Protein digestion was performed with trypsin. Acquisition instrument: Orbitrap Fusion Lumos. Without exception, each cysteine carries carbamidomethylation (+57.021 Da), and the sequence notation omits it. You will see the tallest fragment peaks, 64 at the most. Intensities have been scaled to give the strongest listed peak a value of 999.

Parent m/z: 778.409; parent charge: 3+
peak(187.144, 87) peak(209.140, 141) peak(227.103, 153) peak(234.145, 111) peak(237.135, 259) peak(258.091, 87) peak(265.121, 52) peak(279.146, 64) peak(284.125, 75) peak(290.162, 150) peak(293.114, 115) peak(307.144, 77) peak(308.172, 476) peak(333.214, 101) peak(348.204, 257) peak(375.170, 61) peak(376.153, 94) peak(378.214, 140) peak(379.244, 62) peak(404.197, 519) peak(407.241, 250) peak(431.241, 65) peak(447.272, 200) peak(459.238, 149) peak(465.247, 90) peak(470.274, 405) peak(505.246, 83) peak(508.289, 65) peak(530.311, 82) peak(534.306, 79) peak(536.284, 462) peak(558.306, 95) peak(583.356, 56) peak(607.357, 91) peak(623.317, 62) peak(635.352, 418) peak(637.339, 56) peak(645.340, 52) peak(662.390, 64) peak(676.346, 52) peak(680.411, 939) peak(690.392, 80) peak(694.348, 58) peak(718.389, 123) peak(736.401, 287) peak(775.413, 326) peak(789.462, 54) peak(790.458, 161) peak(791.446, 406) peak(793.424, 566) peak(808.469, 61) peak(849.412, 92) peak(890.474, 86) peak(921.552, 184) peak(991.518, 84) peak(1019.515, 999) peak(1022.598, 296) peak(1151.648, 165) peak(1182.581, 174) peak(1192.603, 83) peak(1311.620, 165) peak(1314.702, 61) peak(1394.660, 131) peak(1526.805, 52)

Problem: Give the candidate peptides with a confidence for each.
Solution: GIHVEVTGPEYETLQPIHVSK
P(correct): 99%

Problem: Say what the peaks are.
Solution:
234.15  y2 +SK
333.21  y3 +V
470.27  y4 +H
583.36  y5 +I
680.41  y6 +P
808.47  y7 +Q
921.55  y8 +L
1022.60  y9 +T
1151.65  y10 +E
1314.70  y11 +Y
308.17  b3 +GIH
407.24  b4 +V
536.28  b5 +E
635.35  b6 +V
736.40  b7 +T
793.42  b8 +G
890.47  b9 +P
1019.52  b10 +E
1182.58  b11 +Y
1311.62  b12 +E
790.46  y7-H2O
791.45  y7-NH3
290.16  b3-H2O
718.39  b7-H2O
775.41  b8-H2O
1394.66  b13-H2O
379.24  a4
508.29  a5
607.36  a6
991.52  a10
209.14  HV-CO internal
227.10  PE internal
237.14  HV internal
265.12  EY-CO internal
284.13  GPE internal
293.11  EY internal
348.20  PIH internal
447.27  PIHV internal
465.25  HVEV internal
534.31  PIHVS internal

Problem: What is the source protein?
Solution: Electron transfer flavoprotein subunit beta (g.14212, A0A1B6F3Z7, Cuerna arida), residues 84 to 104.

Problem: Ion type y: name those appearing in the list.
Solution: y2, y3, y4, y5, y6, y7, y8, y9, y10 and y11.

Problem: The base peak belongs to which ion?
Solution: m/z 1019.515 represents b10, namely the first 10 residues (GIHVEVTGPE), charge 1+.